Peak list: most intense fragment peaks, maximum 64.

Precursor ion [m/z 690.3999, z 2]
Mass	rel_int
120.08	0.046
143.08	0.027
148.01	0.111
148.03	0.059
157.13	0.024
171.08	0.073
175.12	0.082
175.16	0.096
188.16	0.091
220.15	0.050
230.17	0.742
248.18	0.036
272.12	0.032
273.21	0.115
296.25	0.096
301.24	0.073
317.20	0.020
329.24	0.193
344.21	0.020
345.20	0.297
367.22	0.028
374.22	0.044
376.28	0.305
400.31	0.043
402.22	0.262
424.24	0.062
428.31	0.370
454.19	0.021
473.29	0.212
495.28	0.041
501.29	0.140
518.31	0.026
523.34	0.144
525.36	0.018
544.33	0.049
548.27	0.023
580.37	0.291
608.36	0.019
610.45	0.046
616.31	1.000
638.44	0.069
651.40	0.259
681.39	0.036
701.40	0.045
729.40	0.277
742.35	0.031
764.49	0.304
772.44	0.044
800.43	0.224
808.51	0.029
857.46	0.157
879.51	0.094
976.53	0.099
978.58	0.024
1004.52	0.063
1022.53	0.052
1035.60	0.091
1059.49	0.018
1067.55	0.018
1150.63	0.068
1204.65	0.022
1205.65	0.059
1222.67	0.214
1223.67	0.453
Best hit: (tmt)-DGVDLAGFK(tmt)
Confidence: 0.99
Modifications: a TMT 6/10/11-plex tag on the N-terminus and a TMT 6/10/11-plex tag on K9; Chemical formula: C57[13C]8H104N12[15N]2O18; Theoretical neutral mass: 1378.7862 Da; Protein match: Collagen alpha-1(XIV) chain (Col14a1, Q80X19); Residues: 1224-1232; Measured neutral mass: 1378.785 Da
Peak assignments:
376.28 y1
523.34 y2
580.37 y3
651.40 y4
764.49 y5
879.51 y6
978.58 y7
1035.60 y8
345.20 b1
402.22 b2
501.29 b3
616.31 b4
729.40 b5
800.43 b6
857.46 b7
1004.52 b8
317.20 a1
374.22 a2
473.29 a3
701.40 a5
772.44 a6
976.53 a8
681.39 p-H2O^2
272.12 internal GVD
120.08 imm. F
230.17 cleaved tag

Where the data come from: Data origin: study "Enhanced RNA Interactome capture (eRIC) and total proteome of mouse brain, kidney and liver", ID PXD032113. In terms of species, the sample is from Mus musculus. Organ cryosections UV-crosslinked (254 nm) or not, lysed, poly(A) RNPs captured on LNA2.T beads and RNase-eluted; SP3 digestion, TMT10plex labelling, high-pH fractionation; nano-LC C18 on Orbitrap Fusion Lumos, positive DDA. Sample details: strain: C57BL/6J; genotype: wild type. Cleavage enzyme: trypsin. The instrument was Orbitrap Fusion Lumos.